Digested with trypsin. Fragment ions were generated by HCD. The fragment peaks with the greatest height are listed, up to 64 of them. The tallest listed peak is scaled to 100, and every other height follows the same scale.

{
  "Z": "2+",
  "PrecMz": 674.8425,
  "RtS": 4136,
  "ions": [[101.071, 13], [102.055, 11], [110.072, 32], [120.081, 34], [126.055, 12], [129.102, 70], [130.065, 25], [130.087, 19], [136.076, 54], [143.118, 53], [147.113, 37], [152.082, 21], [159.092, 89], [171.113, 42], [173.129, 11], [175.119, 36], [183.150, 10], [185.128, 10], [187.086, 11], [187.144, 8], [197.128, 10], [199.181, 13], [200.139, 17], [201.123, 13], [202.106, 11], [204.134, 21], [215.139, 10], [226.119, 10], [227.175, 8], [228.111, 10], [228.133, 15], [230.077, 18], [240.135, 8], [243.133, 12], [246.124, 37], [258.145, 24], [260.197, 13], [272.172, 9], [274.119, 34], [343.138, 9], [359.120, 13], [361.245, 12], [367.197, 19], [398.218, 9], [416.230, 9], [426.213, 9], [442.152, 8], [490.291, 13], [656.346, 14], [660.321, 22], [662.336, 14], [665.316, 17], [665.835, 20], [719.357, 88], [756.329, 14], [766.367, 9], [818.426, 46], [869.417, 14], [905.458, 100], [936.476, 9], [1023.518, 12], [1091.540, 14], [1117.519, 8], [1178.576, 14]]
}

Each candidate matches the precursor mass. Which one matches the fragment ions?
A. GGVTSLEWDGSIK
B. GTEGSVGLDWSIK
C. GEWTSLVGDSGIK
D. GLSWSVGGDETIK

(D)
The matched b and y ions number 2 for A, 3 for B, 2 for C and 12 for D.

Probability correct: 0.99
What each peak is: 905.458 = y9, 159.092 = W immonium, 719.357 = y7, 129.102 = y1-H2O, 143.118 = a2, 818.426 = y8, 171.113 = b2, 246.124 = int(SW-CO), 147.113 = y1, 274.119 = int(SW), 258.145 = b3, 665.835 = precursor-H2O^2, 130.087 = y1-NH3, 230.077 = int(GGD), 1178.576 = y11, 1091.540 = y10, 662.336 = y6, 359.120 = int(GGDE), 260.197 = y2, 490.291 = y4, 201.123 = int(LS), 361.245 = y3, 173.129 = int(LS-CO), 102.055 = E immonium, 215.139 = int(TI), 197.128 = int(TI-H2O), 426.213 = b4-H2O, 187.144 = int(TI-CO), 240.135 = b3-H2O